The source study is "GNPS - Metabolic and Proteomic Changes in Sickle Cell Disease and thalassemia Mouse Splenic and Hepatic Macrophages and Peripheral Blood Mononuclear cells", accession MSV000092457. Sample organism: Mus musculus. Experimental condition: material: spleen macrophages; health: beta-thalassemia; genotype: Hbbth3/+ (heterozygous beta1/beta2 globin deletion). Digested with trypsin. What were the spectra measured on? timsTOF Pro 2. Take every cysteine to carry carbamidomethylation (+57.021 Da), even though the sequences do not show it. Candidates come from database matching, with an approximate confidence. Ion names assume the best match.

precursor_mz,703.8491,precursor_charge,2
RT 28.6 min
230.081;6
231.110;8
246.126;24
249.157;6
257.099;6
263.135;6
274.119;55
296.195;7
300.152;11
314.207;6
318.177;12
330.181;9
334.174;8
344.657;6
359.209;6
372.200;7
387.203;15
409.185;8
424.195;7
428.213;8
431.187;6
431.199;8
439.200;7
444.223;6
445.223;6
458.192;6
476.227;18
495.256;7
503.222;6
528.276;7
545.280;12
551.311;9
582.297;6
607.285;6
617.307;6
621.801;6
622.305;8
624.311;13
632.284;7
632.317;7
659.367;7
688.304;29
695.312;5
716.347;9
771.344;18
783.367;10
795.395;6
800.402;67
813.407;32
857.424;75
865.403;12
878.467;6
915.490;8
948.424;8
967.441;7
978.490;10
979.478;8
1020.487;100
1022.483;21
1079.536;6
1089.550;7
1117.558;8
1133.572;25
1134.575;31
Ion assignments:
246.13 → a2
274.12 → b2
334.17 → IYG internal
359.21 → a3
387.20 → b3
431.20 → y3-NH3
545.28 → y4
607.29 → b5
632.32 → y5
783.37 → y7-NH3
800.40 → y7
857.42 → y8
1020.49 → y9
1133.57 → y10
1134.58 → y10+i
Likeliest peptide: LCIYGPASPSWR (prob. 99%)
Modified residues: only the fixed ones
Monoisotopic mass: 1405.6813 Da
Mass error: +1.7 ppm
Share of listed intensity explained: 50%
Backbone bonds with an ion: 6 of 11
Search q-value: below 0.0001
From protein: Protein THEMIS2 (Themis2, Q91YX0)
Protein positions: 288-299
Taxon: Mus musculus
Observed mass: 1405.684 Da
Order not fixed by the main ion series: L1-C2, P6-A7, P9-R12